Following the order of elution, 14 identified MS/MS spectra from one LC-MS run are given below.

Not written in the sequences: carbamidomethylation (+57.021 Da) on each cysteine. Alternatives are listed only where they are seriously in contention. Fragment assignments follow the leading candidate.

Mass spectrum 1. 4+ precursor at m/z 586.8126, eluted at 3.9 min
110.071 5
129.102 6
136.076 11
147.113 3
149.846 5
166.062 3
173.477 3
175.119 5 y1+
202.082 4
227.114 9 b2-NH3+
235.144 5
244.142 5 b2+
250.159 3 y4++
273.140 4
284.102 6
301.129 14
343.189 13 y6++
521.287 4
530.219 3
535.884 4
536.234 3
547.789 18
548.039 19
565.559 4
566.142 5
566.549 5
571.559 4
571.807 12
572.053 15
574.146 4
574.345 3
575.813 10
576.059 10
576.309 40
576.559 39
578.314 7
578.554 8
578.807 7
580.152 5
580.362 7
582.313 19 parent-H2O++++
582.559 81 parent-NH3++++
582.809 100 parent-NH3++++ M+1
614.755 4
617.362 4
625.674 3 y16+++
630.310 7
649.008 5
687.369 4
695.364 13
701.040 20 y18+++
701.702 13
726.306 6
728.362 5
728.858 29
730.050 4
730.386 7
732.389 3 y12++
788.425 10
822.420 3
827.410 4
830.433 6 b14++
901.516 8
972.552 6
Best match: SRPETGRPRPK[GG]GPEGERPAR (0.90)
Monoisotopic mass: 2343.2268 Da
Explained intensity: 38%
Bonds covered: 6 of 19
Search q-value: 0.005

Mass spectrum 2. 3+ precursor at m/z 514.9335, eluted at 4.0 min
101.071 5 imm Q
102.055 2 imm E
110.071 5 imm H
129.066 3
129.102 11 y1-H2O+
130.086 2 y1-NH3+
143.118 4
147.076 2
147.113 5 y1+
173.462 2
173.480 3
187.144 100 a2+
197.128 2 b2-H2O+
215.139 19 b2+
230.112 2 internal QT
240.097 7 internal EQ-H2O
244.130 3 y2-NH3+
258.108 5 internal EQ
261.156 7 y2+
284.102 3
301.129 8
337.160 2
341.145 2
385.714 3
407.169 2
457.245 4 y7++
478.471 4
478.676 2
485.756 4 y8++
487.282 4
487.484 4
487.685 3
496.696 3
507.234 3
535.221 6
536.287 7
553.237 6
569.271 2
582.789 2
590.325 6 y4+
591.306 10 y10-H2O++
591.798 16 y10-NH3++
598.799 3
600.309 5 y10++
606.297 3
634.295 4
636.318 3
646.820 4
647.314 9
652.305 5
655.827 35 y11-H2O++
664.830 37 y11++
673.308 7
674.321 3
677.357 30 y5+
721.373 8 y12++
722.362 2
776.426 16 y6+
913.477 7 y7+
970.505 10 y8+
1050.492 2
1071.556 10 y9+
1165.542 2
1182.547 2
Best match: TLEQTGHVSSK[GG]NK (0.99)
Monoisotopic mass: 1541.7798 Da
Explained intensity: 74%
Bonds covered: 11 of 12
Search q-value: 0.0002

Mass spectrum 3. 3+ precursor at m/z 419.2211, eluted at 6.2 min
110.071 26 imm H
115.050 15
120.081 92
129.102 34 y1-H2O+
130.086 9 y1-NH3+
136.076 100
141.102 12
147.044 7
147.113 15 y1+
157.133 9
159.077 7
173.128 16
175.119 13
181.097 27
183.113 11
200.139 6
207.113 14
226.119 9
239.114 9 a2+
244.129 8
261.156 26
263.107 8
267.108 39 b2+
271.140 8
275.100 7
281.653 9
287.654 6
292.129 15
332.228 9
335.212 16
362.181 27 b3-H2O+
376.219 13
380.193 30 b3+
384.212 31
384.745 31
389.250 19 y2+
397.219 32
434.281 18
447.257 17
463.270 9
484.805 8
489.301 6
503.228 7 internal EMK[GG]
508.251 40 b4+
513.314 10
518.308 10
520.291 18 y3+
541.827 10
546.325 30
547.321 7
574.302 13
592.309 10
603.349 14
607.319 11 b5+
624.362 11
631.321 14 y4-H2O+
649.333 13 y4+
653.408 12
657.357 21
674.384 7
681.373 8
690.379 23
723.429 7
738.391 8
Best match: HELQVEMK[GG]K (0.98)
Monoisotopic mass: 1254.6391 Da
Explained intensity: 28%
Bonds covered: 7 of 8
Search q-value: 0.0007

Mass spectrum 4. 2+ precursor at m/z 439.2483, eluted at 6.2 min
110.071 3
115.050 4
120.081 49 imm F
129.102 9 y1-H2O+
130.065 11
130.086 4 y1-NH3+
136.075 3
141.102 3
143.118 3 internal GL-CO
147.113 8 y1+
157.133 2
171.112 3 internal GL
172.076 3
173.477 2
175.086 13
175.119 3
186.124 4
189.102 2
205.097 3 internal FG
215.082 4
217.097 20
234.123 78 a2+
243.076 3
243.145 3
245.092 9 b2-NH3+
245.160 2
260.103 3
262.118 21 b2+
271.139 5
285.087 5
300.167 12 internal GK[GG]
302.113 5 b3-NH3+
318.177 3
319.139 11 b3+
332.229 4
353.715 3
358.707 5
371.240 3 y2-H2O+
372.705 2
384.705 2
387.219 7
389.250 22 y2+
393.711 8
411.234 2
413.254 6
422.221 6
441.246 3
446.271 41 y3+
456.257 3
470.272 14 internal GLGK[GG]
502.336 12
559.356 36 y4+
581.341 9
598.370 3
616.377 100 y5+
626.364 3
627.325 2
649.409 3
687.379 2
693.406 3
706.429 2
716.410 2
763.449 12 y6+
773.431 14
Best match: NFGLGK[GG]K (0.99)
Monoisotopic mass: 876.4818 Da
Explained intensity: 68%
Bonds covered: 6 of 6
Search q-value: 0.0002

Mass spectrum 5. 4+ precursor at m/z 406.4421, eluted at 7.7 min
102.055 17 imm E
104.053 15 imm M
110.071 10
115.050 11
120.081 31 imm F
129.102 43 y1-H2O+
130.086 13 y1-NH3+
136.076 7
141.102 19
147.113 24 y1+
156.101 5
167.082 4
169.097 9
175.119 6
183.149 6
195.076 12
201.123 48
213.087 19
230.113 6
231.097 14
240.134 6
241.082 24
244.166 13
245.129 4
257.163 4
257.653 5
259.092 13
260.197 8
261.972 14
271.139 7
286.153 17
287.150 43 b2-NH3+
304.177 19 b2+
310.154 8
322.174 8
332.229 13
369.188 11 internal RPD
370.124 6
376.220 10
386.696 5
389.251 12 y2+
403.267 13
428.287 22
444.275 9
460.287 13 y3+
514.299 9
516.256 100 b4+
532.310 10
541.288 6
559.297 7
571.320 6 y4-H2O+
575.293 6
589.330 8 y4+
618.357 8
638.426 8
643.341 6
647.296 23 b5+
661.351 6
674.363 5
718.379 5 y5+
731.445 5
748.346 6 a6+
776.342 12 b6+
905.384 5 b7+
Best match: FRPDMEEEEAK[GG]K (0.99)
Monoisotopic mass: 1621.7406 Da
Explained intensity: 47%
Bonds covered: 9 of 11
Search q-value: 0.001

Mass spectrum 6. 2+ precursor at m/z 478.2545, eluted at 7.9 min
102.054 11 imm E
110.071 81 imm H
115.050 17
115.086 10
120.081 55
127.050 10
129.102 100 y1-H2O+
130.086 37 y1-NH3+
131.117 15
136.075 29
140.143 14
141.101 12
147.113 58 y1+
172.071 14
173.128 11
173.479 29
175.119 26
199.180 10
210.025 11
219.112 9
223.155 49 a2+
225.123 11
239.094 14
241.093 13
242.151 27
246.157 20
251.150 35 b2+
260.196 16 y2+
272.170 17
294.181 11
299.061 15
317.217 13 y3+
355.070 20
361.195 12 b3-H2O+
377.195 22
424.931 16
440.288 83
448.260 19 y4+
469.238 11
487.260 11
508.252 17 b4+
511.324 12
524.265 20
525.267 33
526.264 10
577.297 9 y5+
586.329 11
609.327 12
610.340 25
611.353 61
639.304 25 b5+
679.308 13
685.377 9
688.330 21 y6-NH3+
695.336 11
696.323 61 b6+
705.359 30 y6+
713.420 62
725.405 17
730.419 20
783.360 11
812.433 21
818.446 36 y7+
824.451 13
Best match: HLQEMGLK (0.99)
Monoisotopic mass: 954.4957 Da
Explained intensity: 41%
Bonds covered: 7 of 7
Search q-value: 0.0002

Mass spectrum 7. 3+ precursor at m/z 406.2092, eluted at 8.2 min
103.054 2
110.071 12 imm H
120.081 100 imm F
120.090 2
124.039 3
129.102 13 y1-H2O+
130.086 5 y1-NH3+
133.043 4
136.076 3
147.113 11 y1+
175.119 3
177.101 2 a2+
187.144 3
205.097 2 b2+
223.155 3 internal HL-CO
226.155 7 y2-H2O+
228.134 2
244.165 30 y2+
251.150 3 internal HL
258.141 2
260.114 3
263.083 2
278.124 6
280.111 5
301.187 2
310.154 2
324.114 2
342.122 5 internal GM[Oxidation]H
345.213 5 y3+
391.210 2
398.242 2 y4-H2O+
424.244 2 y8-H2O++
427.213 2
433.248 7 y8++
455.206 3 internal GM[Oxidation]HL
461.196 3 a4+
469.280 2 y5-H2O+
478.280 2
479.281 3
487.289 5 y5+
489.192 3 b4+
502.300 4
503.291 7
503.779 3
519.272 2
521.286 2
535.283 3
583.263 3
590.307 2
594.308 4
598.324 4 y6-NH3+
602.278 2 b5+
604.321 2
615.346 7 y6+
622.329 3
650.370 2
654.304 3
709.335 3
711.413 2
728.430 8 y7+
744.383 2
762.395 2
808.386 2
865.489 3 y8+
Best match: FGM[Oxidation]HLQAATPK (0.99)
Monoisotopic mass: 1215.6070 Da
Explained intensity: 69%
Bonds covered: 8 of 10
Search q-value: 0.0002

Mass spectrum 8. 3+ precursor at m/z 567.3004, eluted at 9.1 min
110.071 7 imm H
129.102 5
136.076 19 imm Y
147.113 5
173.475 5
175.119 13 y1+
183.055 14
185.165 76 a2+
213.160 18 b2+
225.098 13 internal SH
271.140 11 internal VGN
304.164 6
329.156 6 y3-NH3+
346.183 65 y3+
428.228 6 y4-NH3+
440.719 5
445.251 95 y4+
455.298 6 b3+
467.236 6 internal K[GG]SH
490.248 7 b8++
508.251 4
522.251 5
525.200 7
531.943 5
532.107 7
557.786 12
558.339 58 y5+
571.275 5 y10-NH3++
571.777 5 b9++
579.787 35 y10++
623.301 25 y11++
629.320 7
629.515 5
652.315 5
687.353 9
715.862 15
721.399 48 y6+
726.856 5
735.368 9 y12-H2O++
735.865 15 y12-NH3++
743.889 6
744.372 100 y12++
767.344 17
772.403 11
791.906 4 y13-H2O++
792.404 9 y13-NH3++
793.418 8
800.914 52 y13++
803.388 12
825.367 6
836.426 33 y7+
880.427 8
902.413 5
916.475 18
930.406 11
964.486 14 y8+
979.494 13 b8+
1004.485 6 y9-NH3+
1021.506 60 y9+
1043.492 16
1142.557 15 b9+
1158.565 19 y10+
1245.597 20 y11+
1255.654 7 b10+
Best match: VLK[GG]SHGQDYLVGNR (0.99)
Monoisotopic mass: 1698.8802 Da
Explained intensity: 79%
Bonds covered: 12 of 13
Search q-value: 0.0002

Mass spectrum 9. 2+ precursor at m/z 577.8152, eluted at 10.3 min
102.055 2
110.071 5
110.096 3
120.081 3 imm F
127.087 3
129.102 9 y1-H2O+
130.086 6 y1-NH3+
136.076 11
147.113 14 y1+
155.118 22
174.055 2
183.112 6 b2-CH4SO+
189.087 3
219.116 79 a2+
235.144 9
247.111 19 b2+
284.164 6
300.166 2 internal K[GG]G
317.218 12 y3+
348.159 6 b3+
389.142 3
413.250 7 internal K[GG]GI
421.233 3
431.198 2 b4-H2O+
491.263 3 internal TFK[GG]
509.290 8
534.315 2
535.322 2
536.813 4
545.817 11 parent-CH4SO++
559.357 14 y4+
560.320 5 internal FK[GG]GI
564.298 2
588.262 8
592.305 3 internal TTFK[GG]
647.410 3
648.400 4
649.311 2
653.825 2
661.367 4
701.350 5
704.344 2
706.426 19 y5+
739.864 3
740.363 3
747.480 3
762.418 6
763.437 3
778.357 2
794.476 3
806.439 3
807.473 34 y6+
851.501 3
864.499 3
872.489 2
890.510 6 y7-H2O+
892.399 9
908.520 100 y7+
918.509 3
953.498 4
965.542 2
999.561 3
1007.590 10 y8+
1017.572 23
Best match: M[Oxidation]VTTFK[GG]GIK (0.99)
Monoisotopic mass: 1153.6165 Da
Explained intensity: 65%
Bonds covered: 7 of 8
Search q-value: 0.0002

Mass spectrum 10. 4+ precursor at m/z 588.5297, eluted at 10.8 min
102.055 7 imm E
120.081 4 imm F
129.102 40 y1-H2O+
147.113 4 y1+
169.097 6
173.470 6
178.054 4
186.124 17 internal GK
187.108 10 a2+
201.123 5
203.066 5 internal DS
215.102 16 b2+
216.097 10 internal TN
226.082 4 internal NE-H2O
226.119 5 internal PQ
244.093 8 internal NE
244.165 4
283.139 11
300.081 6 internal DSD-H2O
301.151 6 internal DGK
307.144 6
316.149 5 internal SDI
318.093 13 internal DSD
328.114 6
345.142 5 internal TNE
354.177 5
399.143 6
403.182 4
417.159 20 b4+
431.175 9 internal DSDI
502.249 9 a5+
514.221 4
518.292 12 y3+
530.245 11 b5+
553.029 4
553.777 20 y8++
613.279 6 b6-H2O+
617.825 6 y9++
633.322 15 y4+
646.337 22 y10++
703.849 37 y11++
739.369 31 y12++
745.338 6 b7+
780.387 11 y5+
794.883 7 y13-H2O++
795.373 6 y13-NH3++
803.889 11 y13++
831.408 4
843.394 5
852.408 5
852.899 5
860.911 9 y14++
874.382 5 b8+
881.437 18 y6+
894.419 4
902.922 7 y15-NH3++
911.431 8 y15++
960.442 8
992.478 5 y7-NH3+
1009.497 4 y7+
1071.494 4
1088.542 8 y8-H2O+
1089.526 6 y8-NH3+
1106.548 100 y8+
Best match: VDSDITNEADGKPQTFDK[GG]EK (0.99)
Monoisotopic mass: 2350.0925 Da
Explained intensity: 84%
Bonds covered: 16 of 19
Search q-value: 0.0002

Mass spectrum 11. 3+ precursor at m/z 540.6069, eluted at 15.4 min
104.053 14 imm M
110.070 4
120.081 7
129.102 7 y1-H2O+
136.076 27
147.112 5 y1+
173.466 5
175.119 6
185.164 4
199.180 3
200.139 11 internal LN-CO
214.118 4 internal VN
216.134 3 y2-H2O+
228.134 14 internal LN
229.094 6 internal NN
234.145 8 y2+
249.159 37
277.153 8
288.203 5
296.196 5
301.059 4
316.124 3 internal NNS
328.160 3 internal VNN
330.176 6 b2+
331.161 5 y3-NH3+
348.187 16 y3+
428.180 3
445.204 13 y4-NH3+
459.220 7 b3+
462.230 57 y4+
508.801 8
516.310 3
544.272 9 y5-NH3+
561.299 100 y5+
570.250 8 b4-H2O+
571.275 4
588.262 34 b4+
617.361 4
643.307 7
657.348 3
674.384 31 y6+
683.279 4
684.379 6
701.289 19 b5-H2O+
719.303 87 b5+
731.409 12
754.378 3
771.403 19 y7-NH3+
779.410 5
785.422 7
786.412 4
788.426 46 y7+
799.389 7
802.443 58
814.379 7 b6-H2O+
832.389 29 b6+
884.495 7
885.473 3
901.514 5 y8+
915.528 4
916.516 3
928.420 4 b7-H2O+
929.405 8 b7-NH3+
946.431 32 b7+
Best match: K[GG]SEEMLNIVNNSK (0.99)
Monoisotopic mass: 1618.7985 Da
Explained intensity: 70%
Bonds covered: 11 of 12
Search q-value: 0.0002
Probable co-eluting peptide: YIANTVELR [z=2] - 175.119: y1+, 277.153: b2+, 288.203: y2+, 617.361: y5+, 731.409: y6+, 802.443: y7+, 915.528: y8+

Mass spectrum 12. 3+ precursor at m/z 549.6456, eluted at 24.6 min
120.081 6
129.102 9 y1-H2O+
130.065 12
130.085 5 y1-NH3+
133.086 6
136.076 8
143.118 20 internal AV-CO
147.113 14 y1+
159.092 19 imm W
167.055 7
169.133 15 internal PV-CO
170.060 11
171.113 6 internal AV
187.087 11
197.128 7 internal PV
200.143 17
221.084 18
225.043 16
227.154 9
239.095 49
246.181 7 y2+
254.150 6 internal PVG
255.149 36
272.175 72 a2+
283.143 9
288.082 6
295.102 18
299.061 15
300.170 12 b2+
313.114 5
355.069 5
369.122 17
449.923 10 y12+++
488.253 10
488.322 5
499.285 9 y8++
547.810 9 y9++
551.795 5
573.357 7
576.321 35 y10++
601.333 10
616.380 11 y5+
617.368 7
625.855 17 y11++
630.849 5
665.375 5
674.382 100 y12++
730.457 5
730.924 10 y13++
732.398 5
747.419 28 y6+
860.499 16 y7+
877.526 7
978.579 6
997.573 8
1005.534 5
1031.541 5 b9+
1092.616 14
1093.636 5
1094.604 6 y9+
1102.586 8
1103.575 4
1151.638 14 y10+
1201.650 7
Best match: WLPVGPHIMGK[GG]AVK (0.99)
Monoisotopic mass: 1645.9127 Da
Explained intensity: 53%
Bonds covered: 11 of 13
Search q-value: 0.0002

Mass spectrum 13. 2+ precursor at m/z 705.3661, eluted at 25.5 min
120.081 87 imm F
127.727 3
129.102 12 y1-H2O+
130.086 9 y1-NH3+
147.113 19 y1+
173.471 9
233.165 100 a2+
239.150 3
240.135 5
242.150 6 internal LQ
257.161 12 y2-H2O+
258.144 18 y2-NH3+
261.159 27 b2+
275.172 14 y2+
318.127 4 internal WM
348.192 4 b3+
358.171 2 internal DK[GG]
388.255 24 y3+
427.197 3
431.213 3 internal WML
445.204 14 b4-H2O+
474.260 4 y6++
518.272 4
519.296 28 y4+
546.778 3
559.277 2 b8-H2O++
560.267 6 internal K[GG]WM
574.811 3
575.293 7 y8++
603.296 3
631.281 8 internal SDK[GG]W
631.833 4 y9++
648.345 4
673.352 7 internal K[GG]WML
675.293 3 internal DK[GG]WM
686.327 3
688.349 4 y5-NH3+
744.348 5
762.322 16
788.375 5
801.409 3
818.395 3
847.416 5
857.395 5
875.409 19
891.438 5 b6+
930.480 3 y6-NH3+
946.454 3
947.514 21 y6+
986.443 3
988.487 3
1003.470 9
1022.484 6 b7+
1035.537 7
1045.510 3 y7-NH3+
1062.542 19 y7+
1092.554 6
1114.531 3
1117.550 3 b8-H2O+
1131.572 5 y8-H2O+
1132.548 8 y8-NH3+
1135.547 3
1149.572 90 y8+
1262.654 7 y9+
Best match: FLSDK[GG]WMLQK (0.99)
Monoisotopic mass: 1408.7173 Da
Explained intensity: 81%
Bonds covered: 8 of 9
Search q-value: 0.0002

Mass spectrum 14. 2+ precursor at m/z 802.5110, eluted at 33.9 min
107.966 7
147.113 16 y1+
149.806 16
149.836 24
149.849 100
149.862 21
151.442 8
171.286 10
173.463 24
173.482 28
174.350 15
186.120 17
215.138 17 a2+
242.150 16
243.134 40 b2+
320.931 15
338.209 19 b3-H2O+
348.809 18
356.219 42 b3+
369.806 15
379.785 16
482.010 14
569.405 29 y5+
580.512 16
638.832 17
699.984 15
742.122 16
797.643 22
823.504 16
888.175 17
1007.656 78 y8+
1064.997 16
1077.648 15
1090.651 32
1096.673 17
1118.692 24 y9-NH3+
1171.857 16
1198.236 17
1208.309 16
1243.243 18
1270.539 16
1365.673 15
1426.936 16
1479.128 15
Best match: ELLLQPVK[GG]PIVLK (0.90)
Monoisotopic mass: 1603.0073 Da
Explained intensity: 28%
Bonds covered: 5 of 12
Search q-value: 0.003

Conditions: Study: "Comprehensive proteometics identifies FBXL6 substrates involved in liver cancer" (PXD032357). The sample originates from Mus musculus. Conditions of this sample: material: liver tissue; health: tumour-adjacent tissue. Digestion: trypsin. The spectra come from Orbitrap Fusion, and fragmentation was by HCD.